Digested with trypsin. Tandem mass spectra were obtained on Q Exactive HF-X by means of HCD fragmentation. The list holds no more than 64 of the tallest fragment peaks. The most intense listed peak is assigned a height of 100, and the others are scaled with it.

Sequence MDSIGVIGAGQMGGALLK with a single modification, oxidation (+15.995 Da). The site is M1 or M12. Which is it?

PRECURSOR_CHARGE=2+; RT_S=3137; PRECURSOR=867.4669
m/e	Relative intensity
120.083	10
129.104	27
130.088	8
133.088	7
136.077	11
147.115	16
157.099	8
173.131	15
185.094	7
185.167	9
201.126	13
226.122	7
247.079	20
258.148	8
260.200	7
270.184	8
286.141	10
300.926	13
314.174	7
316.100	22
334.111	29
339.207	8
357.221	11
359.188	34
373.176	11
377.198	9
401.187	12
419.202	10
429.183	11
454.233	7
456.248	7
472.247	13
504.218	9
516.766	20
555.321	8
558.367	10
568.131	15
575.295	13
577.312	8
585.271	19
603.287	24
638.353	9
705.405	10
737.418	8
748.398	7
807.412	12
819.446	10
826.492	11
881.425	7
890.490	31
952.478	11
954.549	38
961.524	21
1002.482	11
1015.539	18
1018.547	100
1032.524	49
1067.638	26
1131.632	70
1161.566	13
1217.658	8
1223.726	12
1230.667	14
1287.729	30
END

y9 at 890.490, y11 at 1018.547 and y12 at 1131.632 can be explained by M12 but not by M1. The modification lies on M12, hence MDSIGVIGAGQM[Oxidation]GGALLK.

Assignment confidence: 0.99
Peak annotations:
- y1 +K, 147.115
- y2 +L, 260.200
- y6, 558.367
- y7 +M[Oxidation], 705.405
- y9 +GQ, 890.490
- y10 +A, 961.524
- y11 +G, 1018.547
- y12 +I, 1131.632
- y14 +GV, 1287.729
- b2 +MD, 247.079
- b3 +S, 334.111
- b5 +IG, 504.218
- b6 +V, 603.287
- y1-H2O, 129.104
- y1-NH3, 130.088
- y9-CH4SO, 826.492
- y11-CH4SO, 954.549
- y12-CH4SO, 1067.638
- y14-CH4SO, 1223.726
- b3-H2O, 316.100
- b4-H2O, 429.183
- b6-H2O, 585.271
- a6, 575.295
- internal GV, 157.099
- internal SI-CO, 173.131
- internal SI, 201.126
- internal SIG, 258.148
- internal IGV, 270.184
- internal DSIG, 373.176